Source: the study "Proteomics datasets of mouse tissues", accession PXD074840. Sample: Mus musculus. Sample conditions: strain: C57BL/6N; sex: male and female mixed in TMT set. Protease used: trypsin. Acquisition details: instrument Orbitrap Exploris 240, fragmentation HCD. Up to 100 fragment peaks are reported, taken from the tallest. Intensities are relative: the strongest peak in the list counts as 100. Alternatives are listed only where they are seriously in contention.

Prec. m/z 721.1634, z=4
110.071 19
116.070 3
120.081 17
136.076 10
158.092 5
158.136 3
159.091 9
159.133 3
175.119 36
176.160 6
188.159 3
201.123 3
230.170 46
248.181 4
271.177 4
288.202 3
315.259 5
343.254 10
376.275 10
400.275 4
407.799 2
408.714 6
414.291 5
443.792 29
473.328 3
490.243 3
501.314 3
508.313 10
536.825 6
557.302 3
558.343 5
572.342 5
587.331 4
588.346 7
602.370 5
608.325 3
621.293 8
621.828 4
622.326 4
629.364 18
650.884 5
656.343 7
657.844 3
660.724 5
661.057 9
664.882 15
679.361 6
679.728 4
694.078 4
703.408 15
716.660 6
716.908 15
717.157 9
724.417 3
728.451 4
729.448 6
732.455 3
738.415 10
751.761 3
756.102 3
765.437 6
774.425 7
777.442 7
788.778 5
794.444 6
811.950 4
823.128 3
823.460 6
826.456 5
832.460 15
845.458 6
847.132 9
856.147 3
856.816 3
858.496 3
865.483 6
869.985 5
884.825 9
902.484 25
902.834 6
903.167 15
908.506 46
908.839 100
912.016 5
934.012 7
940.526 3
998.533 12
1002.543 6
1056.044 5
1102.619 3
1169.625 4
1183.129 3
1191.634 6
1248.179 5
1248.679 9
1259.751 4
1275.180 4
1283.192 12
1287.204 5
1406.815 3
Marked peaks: 120.081 -> Imm-F | 158.092 -> y1-NH3+ | 159.091 -> Imm-W | 175.119 -> y1+ | 230.170 -> intact tag | 271.177 -> y2-NH3+ | 288.202 -> y2+ | 315.259 -> a1+ | 343.254 -> b1+ | 414.291 -> b2+ | 443.792 -> b4++ | 501.314 -> y4+ | 508.313 -> b5++ | 536.825 -> b6++ | 572.342 -> b7++ | 588.346 -> y5+ | 629.364 -> b8++ | 660.724 -> b12+++ | 661.057 -> b12+++ iso1 | 664.882 -> b9++ | 679.728 -> b13+++ | 703.408 -> b14+++ | 716.660 -> precursor-H2O++++ | 716.908 -> precursor-NH3++++ | 717.157 -> precursor-NH3++++ iso1 | 738.415 -> b10++ | 765.437 -> b15+++ | 774.425 -> y6+ | 777.442 -> y11++ | 794.444 -> b16+++ | 811.950 -> b11++ | 823.460 -> y18+++ | 832.460 -> b17+++ | 845.458 -> y7+ | 847.132 -> y19+++ | 865.483 -> b18+++ | 869.985 -> y13++ | 902.484 -> y8+ | 934.012 -> y15++ | 998.533 -> y16++ | 1056.044 -> y17++ | 1248.179 -> b17++ | 1248.679 -> b17++ iso1 | 1259.751 -> y9+ | 1406.815 -> y10+
Sequences that fit:
  [+229.1629]-IAK[+229.1629]DEGANAFFK[+229.1629]GAWSNVLR (99%)
Formula: C124[13C]12H212N31[15N]3O34 | Calculated mass: 2880.6219 Da | Precursor error: +0.9 ppm | Intensity explained: 53% | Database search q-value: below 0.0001 | Source protein: ADP/ATP translocase 1 (Slc25a4, P48962) | Position in protein: 261-280 | Protein's organism: Mus musculus